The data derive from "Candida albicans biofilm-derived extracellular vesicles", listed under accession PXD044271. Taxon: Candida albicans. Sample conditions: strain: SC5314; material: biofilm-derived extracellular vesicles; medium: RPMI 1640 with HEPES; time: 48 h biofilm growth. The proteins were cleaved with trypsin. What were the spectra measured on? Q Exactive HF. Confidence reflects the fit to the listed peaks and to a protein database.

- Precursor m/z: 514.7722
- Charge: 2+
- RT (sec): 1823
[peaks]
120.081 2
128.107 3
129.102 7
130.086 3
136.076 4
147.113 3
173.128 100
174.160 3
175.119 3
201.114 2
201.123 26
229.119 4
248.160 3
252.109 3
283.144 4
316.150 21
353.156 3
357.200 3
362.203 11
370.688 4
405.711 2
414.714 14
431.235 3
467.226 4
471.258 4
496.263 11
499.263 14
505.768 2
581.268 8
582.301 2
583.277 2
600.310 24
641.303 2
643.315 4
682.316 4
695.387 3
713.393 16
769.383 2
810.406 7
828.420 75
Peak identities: y1 = 147.113, y2 = 248.160, y3 = 362.203, y4 = 499.263, y5 = 600.310, y6 = 713.393, y6(2+) = 357.200, y7 = 828.420, y7(2+) = 414.714, y8(2+) = 471.258, b2 = 201.123, b3 = 316.150, y1-18 = 129.102, y1-17 = 130.086, y5-18 = 582.301, y5-17 = 583.277, y6-18 = 695.387, y7-18 = 810.406, y7-18(2+) = 405.711, a2 = 173.128, prec-18(2+) = 505.768, int. ID = 229.119, int. HN = 252.109, int. THN = 353.156, int. DLTH = 467.226
Possible sequences:
* SIDLTHNTK: 99%
Calculated monoisotopic mass: 1027.5298 Da | Precursor error: +0.0 ppm | Backbone bonds with an ion: 8 of 8 | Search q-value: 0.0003 | Protein's organism: Candida albicans | Order not shown by the fragments: none